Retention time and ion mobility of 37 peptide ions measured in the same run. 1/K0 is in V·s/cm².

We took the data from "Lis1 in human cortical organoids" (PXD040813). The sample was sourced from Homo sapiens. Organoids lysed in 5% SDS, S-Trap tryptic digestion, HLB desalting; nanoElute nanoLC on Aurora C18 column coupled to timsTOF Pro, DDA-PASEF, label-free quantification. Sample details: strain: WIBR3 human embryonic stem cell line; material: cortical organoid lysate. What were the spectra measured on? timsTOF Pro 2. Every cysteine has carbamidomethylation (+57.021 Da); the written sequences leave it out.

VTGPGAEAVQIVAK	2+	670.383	41.5	0.976
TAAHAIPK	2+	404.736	3.9	0.775
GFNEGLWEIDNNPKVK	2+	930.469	51.0	1.109
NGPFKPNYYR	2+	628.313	18.9	0.905
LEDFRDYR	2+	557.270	23.7	0.833
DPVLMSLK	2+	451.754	45.5	0.782
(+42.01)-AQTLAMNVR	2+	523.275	48.6	0.827
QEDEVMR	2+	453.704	7.8	0.791
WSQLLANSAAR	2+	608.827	35.7	0.885
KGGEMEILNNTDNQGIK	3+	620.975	34.5	0.822
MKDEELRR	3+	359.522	3.8	0.663
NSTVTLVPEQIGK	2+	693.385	44.5	0.937
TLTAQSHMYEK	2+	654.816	12.3	0.942
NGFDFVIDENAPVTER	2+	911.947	62.4	1.064
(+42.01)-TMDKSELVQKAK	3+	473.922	20.1	0.751
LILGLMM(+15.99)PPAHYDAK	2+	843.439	55.8	1.130
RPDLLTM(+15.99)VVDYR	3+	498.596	52.9	0.782
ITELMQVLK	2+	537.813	53.6	0.834
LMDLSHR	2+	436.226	14.2	0.760
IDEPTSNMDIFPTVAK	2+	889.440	60.8	1.071
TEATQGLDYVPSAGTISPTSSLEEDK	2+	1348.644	59.2	1.267
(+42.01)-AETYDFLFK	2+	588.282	78.0	0.870
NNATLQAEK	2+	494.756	5.3	0.804
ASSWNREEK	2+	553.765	3.8	0.835
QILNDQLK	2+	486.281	25.2	0.829
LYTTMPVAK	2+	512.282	30.4	0.816
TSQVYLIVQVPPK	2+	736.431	56.3	1.006
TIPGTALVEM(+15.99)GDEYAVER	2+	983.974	56.0	1.118
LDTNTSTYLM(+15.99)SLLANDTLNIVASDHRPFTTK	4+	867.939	85.7	0.969
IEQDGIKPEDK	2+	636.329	9.9	0.896
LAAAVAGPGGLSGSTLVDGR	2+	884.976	51.8	1.097
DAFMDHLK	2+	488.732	30.8	0.795
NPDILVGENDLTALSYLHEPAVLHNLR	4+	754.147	82.1	0.943
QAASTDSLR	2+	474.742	7.5	0.797
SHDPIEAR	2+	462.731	4.4	0.794
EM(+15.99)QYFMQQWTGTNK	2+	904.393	50.1	1.034
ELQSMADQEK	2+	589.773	14.5	0.863